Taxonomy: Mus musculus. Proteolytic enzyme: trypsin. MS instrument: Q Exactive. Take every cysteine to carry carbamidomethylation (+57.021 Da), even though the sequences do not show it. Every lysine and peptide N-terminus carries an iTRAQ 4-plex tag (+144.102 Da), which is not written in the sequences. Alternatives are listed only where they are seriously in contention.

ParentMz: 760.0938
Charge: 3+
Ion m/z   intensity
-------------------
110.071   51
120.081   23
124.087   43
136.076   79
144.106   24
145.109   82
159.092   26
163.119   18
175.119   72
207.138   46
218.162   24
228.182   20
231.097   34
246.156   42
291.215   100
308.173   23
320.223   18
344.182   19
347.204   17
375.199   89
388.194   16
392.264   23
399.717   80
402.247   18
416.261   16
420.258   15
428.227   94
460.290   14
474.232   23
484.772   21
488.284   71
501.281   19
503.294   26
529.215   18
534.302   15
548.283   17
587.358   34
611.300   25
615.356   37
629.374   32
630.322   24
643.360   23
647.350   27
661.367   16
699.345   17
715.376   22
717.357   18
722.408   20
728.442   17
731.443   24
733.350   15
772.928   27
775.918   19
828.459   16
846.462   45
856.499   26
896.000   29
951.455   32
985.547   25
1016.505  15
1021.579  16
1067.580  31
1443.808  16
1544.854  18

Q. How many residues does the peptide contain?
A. A total of 18 residues.

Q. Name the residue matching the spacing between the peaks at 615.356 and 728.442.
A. Between the peaks lies a gap of 113.086, matching leucine or isoleucine (L/I), for which the residue mass is 113.084.

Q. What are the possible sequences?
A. TEIVFTGEKEQLAQAVAR [0.99]

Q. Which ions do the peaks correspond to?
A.
- immonium F, 120.08
- tag ion, 145.11
- y1+, 175.12
- a1+, 218.16
- b1+, 246.16
- a2+, 347.20
- b2+, 375.20
- y4+, 416.26
- a3+, 460.29
- b3+, 488.28
- b4+, 587.36
- y6+, 615.36
- y10++, 629.37
- y12++, 722.41
- y7+, 728.44
- y13++, 772.93
- b11++, 775.92
- y14++, 846.46
- y8+, 856.50
- y15++, 896.00
- y9+, 985.55
- y12+, 1443.81
- y13+, 1544.85

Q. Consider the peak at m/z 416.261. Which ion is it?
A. mz=416.261; ion=y4+; description=the last 4 residues (AVAR), charge 1+

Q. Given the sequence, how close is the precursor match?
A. Taking 760.0930 as the calculated m/z, the error equals +1.0 ppm.

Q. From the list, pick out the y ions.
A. y1, y4, y6, y7, y8, y9, y10, y12, y13, y14 and y15.